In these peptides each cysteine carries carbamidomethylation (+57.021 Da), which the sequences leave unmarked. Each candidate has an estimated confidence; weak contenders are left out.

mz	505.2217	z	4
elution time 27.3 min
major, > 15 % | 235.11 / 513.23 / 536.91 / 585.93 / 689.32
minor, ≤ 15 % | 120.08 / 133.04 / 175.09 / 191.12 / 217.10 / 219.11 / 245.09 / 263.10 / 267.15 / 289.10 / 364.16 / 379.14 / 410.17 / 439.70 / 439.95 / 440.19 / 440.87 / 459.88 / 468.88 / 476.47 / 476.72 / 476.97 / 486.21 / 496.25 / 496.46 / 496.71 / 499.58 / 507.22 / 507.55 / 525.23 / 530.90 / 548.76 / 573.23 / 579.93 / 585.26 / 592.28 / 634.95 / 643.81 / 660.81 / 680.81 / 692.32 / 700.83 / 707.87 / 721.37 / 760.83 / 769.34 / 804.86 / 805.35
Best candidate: DFFACGHSGHWARGCPR
ID confidence: 99%
PTMs: only the fixed ones; Chemical formula: C87H120N30O23S2; Mass error: -0.4 ppm; Intensity explained: 87%; Measured neutral mass: 2016.858 Da; Residues whose order the peaks leave open: G9-R17
Fragment assignments: [(120.08, "imm F"), (133.04, "imm C(cam)"), (191.12, "FA-CO internal"), (219.11, "FA internal"), (235.11, "a2"), (245.09, "b2-H2O"), (263.10, "b2"), (289.10, "ACG internal"), (379.14, "FAC internal"), (410.17, "b3"), (439.70, "y15^4"), (439.95, "y15^4+i"), (440.87, "y11^3"), (459.88, "y12^3"), (476.47, "y16^4"), (476.72, "y16^4+i"), (476.97, "y16^4+2i"), (513.23, "y13^3"), (536.91, "y14^3"), (548.76, "y9^2"), (585.93, "y15^3"), (592.28, "y10^2"), (634.95, "y16^3"), (660.81, "y11^2"), (680.81, "y12-NH3^2"), (689.32, "y12^2"), (760.83, "y13-NH3^2"), (769.34, "y13^2"), (804.86, "y14^2")]

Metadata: Conditions of this sample: run type: standard. Ions fragmented via HCD. The sample consists of synthetic peptides.